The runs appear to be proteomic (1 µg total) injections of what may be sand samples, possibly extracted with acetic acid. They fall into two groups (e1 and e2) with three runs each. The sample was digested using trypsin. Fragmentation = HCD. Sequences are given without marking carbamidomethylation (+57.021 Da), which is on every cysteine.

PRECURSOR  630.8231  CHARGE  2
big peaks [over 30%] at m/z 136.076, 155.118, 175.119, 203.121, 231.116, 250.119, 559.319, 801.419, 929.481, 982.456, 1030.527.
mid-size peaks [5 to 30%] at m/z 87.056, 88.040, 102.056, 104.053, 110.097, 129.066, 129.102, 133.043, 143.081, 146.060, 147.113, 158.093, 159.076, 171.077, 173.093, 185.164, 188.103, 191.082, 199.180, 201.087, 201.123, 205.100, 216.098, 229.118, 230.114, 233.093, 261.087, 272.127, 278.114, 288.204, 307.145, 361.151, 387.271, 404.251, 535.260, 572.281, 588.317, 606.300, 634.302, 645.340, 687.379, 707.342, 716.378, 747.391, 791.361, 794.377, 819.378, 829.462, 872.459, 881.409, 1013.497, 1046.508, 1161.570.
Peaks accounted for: {"87.056": "imm. N", "88.040": "imm. D", "104.053": "imm. M", "158.093": "y1-NH3", "175.119": "y1", "203.121": "a2", "230.114": "int. TGA", "231.116": "b2", "272.127": "int. GDV", "288.204": "y2", "361.151": "int. MTGA", "387.271": "y3", "559.319": "y5", "572.281": "y11-H2O 2+", "687.379": "y6", "801.419": "y7", "872.459": "y8", "929.481": "y9", "1013.497": "y10-NH3", "1030.527": "y10", "1161.570": "y11"}
Match: VMTGANQGDVLR [very strong, 99%]
Chemical formula: C51H89N17O18S
Theoretical neutral mass: 1259.6292 Da
Precursor mass error: +1.9 ppm
Matched intensity: 43%
Cleavages seen: 10 of 11
Likely interfering peptide: NTGCLAGPAICK (2+, m/z 631.30): y1 147.113, b2 216.098, y2 307.145, y5 588.317, y6 645.340, y7 716.378, y8 829.462, y10 1046.508